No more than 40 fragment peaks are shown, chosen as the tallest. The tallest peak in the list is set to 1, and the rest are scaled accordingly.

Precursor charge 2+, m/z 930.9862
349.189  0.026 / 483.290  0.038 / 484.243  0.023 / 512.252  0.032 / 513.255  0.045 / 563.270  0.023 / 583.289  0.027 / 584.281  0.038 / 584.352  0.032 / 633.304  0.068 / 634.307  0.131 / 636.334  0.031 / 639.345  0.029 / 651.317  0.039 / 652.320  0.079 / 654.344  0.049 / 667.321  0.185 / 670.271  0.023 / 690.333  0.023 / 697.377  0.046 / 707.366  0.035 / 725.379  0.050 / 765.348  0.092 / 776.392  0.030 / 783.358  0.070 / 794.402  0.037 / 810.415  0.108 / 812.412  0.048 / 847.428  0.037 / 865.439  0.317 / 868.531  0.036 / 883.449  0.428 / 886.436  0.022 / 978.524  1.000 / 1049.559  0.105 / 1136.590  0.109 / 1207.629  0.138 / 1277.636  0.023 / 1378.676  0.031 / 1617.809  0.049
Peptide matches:
#1 AGLPESVASAPPAETPAAPK - strong
Modifications: none | Molecular formula: C82H133N21O28 | Precursor mass error: -2.7 ppm | Cleavages seen: 8 of 19 | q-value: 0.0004 | Measured neutral mass: 1859.958 Da
Fragment ions: y5+ = 483.290, b7-H2O+ = 636.334, b7+ = 654.344, b8-H2O+ = 707.366, b8+ = 725.379, b9-H2O+ = 794.402, y17++ = 810.415, b9+ = 812.412, b10-H2O+ = 865.439, b10+ = 883.449, y10+ = 978.524, y11+ = 1049.559, y12+ = 1136.590, y13+ = 1207.629, b14+ = 1277.636, b15+ = 1378.676, b18+ = 1617.809

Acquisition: The digesting enzyme was trypsin. Instrument used: LTQ Orbitrap Velos. Fragmentation used: CID.